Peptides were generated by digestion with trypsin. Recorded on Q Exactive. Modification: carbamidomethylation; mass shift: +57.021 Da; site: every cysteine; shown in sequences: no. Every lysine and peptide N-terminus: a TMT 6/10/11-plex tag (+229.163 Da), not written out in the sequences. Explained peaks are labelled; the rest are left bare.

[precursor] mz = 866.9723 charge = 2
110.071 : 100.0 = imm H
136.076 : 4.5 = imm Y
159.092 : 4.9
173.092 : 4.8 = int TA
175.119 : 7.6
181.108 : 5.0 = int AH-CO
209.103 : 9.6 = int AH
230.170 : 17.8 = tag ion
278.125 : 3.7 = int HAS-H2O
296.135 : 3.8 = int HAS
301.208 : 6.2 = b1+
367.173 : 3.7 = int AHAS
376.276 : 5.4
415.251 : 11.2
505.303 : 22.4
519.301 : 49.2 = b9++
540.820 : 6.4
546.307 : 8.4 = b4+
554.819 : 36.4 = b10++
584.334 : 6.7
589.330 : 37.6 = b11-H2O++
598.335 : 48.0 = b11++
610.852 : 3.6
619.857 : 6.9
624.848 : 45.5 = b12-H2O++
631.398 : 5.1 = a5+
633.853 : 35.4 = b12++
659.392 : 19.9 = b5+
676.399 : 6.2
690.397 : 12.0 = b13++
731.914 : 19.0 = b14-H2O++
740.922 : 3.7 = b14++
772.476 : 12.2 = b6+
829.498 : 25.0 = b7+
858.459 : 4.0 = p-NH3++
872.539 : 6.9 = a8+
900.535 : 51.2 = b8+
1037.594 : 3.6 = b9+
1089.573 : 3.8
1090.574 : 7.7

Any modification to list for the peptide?
Negative.

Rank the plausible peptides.
ATSGLLGAHASAITAY (confident)